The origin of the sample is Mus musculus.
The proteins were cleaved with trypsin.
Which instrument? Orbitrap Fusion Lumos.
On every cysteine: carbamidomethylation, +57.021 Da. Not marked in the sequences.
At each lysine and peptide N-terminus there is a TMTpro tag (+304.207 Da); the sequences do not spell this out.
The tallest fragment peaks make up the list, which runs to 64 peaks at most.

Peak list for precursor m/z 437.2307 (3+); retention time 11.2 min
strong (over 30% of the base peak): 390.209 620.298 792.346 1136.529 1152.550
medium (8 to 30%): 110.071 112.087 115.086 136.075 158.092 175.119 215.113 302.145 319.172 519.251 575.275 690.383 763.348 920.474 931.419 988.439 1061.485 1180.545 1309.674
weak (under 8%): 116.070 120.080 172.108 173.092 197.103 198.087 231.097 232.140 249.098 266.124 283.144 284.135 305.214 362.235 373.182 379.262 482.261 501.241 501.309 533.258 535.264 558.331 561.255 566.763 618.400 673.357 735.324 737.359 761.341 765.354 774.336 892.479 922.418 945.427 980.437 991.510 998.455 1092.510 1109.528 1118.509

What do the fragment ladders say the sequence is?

Taking the precursor at m/z 437.2307 with its charge of 3+, we get a neutral mass of 1308.670 Da.

The y ions, taken from the C-terminus, build up from water plus a proton (19.018):
y1 175.119: +156.101 = R
y2 232.140: +57.021 = G
y3 319.172: +87.032 = S
y4 390.209: +71.037 = A
y5 519.251: +129.042 = E
y6 620.298: +101.047 = T
y7 735.324: +115.026 = D
y8 792.346: +57.022 = G
From the end of the y ladder to the whole peptide (MH+): 517.33 = a gap that may be G + R, or N + V, after taking off the terminal +304.21 (this step gives no order)

We read the b series from the N-terminus, starting from a proton (1.007):
b1 362.235: +361.228 = G with the terminal +304.21
b 690.383: +328.148 = a gap, left open
b 920.474: +230.091 = a gap that may be E + T, or M + V (this step gives no order)
b 991.510: +71.036 = A
Interval from the last b ion to the full peptide (MH+ less H2O): 300.16 = a gap, left open

b 362.235 plus y 792.346 differs from the neutral mass plus two protons by 156.10 = R

The sequence assigned to this spectrum is GRGDTEASGR, and its computed mass is 1308.671 Da.

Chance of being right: 99%
Peaks accounted for: 112.087 = imm. R-NH3, 158.092 = y1-NH3, 175.119 = y1, 215.113 = y2-NH3, 231.097 = int(TE), 232.140 = y2, 302.145 = y3-NH3, 305.214 = intact tag, 319.172 = y3, 362.235 = b1, 373.182 = y4-NH3, 390.209 = y4, 501.241 = y5-H2O, 501.309 = b2-NH3, 519.251 = y5, 558.331 = b3-NH3, 620.298 = y6, 673.357 = b4-NH3, 690.383 = b4, 735.324 = y7, 774.336 = y8-H2O, 792.346 = y8, 892.479 = a6, 920.474 = b6, 931.419 = y9-NH3, 991.510 = b7, 1309.674 = precursor